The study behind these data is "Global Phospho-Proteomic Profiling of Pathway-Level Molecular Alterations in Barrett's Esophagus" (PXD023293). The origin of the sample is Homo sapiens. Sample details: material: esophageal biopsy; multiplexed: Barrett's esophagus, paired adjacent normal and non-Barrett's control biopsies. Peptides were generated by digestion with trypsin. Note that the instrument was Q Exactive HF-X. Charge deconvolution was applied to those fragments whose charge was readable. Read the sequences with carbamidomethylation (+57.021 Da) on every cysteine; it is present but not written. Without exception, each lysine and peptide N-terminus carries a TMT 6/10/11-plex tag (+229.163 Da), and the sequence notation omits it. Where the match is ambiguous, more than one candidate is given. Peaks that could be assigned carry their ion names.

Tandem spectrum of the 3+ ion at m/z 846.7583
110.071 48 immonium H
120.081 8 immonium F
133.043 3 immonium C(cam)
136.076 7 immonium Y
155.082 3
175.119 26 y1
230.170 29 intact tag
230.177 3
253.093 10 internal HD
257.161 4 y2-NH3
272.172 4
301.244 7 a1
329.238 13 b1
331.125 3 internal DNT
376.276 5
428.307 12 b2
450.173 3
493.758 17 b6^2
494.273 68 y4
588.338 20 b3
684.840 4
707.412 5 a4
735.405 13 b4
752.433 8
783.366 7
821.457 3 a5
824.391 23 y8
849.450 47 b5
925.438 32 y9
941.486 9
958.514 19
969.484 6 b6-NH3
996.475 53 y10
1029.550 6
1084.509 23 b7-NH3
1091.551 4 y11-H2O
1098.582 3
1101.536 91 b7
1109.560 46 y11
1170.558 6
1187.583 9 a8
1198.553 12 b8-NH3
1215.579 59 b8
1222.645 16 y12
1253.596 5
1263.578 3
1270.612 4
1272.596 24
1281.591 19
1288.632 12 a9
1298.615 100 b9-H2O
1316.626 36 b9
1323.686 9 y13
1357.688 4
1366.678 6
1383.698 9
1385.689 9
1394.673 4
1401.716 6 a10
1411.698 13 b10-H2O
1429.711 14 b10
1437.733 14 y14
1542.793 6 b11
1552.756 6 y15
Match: VVCFNHDNTLLATGGTDGYVR (confidence 99%)
Monoisotopic mass: 2537.2536 Da
Precursor error: -0.2 ppm
Intensity explained: 85%